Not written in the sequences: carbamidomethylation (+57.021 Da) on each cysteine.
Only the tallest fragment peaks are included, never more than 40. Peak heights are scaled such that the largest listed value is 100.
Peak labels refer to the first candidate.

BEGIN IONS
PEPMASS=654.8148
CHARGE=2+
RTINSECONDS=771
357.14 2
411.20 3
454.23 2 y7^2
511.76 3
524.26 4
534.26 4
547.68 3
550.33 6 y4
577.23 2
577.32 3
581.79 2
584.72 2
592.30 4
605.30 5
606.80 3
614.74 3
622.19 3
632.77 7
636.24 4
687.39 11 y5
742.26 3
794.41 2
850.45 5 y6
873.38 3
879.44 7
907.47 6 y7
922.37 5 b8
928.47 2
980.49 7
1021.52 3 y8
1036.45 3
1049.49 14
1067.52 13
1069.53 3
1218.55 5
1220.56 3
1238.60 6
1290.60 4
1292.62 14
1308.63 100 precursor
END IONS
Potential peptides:
1) TGENGYHYIVR 90%
Modified residues: none; Calculated mass: 1307.6258 Da; Precursor mass error: -8.2 ppm; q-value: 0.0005; Taxon: Periconia digitata; Measured neutral mass: 1307.615 Da

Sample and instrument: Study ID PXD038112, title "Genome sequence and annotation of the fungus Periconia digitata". The specimen is from Periconia digitata. Conditions of this sample: strain: Y3 (CNCM I-4278); material: mycelium. Digestion: trypsin. Acquisition was done on timsTOF Pro.